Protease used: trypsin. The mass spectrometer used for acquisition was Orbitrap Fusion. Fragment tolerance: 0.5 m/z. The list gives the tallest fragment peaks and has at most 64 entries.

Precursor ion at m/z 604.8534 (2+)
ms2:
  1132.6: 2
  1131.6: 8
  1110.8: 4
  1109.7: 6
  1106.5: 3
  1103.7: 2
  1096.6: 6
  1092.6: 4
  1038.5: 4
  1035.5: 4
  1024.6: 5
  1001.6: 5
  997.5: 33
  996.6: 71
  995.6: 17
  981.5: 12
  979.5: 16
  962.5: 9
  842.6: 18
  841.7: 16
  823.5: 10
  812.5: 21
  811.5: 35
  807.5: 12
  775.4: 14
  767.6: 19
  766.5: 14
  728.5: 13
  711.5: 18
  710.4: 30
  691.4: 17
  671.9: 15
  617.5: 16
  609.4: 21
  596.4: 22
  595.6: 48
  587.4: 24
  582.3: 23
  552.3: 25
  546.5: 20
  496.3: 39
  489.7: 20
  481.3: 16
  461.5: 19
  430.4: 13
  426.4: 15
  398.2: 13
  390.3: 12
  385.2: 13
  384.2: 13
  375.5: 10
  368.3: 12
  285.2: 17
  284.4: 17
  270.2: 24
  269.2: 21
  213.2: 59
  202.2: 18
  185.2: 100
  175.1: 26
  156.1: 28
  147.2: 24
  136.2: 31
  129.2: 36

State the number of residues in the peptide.
It has 12 residues.

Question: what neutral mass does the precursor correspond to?
The m/z less the proton mass (1.00728), all multiplied by 2, is 1207.692 Da.

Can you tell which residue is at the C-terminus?
Residue: histidine (H).

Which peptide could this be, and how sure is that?
VLGQTTIGAVLH
Probability correct: 99%

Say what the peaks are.
185.2 = a2, 996.6 = y10, 213.2 = b2, 595.6 = prec-H2O²⁺, 496.3 = y5, 811.5 = y8, 997.5 = y10+i, 710.4 = y7, 156.1 = y1, 270.2 = b3, 582.3 = b6-H2O, 609.4 = y6, 812.5 = y8+i, 269.2 = y2, 711.5 = y7+i, 481.3 = b5-H2O, 979.5 = y10-NH3, 398.2 = b4, 368.3 = y3, 823.5 = b9-H2O, 1109.7 = y11, 1092.6 = y11-NH3, 1035.5 = b11-H2O, 1110.8 = y11+i

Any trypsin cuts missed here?
Zero missed sites.

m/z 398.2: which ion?
m/z 398.2 represents b4, namely the first 4 residues (VLGQ), charge 1+.

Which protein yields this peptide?
E3 ubiquitin-protein ligase PRT6 (PRT6, F4KCC2), residues 1995 to 2006; number of other genes with the same peptide: 3.

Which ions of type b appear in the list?
b2, b3 and b4.